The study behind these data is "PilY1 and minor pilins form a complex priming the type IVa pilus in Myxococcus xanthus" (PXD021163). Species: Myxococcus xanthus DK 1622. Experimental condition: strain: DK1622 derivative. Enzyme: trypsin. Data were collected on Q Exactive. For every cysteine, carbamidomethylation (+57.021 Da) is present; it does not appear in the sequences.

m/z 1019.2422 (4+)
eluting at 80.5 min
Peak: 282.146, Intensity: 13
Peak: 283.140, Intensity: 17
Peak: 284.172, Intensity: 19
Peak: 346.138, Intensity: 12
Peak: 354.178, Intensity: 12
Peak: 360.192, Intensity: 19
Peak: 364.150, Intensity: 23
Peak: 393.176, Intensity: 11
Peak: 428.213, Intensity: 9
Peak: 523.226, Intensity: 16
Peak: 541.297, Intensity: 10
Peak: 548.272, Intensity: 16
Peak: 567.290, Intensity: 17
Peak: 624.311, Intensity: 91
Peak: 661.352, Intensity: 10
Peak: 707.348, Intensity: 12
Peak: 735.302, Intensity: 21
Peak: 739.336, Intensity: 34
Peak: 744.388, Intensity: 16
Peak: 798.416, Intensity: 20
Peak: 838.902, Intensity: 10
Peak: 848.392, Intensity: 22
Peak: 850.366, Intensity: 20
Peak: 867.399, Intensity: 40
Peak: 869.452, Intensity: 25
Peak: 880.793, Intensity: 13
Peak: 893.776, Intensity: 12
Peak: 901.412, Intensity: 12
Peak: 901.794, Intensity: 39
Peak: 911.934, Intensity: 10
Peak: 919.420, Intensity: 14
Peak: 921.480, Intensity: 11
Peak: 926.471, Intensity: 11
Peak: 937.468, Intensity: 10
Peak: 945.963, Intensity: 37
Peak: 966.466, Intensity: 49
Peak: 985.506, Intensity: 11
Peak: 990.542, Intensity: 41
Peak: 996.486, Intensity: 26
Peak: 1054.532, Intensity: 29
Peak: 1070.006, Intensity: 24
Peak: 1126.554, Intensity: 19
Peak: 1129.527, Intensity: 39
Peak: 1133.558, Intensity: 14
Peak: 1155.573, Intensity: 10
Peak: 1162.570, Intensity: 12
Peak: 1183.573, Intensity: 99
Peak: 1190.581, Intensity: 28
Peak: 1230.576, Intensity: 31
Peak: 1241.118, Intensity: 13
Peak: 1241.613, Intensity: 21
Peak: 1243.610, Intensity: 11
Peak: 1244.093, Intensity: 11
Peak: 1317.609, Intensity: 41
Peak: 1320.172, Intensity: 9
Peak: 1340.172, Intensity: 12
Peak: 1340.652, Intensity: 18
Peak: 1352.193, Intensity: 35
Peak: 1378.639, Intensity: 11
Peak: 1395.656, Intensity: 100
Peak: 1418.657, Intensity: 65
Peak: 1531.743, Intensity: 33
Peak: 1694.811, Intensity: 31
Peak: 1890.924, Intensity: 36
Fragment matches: y2 = 284.17, b3-H2O = 346.14, internal PVY = 360.19, b3 = 364.15, internal PTTGA = 428.21, internal PTTGAI = 541.30, b5 = 548.27, y5 = 567.29, y6 = 624.31, b6 = 661.35, y7 = 739.34, b7 = 798.42, b16-H2O^2 = 838.90, y8-NH3 = 850.37, y8 = 867.40, b8 = 869.45, y25^3 = 893.78, b18^2 = 911.93, b9 = 926.47, y17^2 = 945.96, y9 = 966.47, y18^2 = 996.49, b10 = 1054.53, y19^2 = 1070.01, y20^2 = 1126.55, y10 = 1129.53, a11 = 1155.57, b11 = 1183.57, b23^2 = 1190.58, y11 = 1230.58, y12 = 1317.61, b13-NH3 = 1378.64, b13 = 1395.66, y13 = 1418.66, y14 = 1531.74, b16 = 1694.81, y17 = 1890.92
Candidate peptides: {"FDTLAIHAGQEPDPTTGAIM(+15.99)TPVYLTSTYVQDGPGEHK": "high"}
Modifications: oxidation on M20
Elemental formula: C180H273N45O61S
Precursor mass error: +0.8 ppm
Backbone bonds with an ion: 26 of 37